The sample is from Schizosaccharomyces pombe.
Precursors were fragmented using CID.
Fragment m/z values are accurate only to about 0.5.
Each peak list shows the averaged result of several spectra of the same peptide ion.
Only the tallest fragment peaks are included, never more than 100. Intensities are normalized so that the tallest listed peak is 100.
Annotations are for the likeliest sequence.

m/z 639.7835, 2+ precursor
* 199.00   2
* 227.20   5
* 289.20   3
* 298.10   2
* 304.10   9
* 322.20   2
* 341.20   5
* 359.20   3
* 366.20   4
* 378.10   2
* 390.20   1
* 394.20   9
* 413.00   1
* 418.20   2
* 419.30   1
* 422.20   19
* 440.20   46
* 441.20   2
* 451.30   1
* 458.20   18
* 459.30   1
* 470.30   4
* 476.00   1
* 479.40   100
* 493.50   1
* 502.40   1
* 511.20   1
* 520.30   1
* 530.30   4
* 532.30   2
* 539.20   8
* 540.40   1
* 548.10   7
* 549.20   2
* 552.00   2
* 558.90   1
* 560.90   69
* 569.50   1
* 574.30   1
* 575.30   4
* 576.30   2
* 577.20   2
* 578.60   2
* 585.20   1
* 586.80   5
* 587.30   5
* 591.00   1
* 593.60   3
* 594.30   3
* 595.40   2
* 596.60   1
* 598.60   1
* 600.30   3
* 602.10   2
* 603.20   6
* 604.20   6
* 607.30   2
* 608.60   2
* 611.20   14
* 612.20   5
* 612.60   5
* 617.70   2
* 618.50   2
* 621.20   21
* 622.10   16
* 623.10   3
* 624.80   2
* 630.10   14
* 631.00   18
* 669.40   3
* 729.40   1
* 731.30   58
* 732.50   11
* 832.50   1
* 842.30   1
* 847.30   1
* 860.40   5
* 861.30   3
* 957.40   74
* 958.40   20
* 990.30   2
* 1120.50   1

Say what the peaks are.
* 289.20 = y2 +NR
* 418.20 = y3 +E
* 731.30 = y6 +PSE
* 366.20 = y6(2+)
* 860.40 = y7 +E
* 957.40 = y8 +P
* 479.40 = y8(2+)
* 560.90 = y9(2+) +Y
* 604.20 = y10(2+) +S
* 548.10 = b5
* 861.30 = b8 +PSE
* 304.10 = b3-18
* 631.00 = parent-18(2+)
* 549.20 = b5 isotope
* 958.40 = y8 isotope

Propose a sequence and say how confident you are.
ASYPEPSEENR 99%